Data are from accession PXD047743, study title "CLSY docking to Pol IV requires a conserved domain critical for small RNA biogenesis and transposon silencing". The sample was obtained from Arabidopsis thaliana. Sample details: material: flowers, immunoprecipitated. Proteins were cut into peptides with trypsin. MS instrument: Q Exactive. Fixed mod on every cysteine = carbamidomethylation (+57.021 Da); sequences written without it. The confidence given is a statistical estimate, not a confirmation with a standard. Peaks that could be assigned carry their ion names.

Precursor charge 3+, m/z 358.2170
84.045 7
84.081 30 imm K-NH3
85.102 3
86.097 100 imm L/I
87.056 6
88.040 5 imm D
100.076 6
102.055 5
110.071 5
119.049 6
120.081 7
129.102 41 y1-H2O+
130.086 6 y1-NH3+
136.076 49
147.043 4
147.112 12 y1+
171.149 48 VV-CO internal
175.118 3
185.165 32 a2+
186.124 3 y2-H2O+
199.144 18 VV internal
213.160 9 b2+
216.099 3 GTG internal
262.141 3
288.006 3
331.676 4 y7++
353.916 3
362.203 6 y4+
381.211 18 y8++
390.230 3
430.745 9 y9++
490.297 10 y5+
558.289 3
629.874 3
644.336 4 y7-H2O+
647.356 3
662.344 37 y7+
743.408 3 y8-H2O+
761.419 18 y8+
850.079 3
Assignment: IVVVGDKGTGK - 99%
Modified residues: none; Elemental formula: C47H85N13O15; Calculated monoisotopic mass: 1071.6288 Da; Backbone bonds with an ion: 6 of 10; Measured neutral mass: 1071.629 Da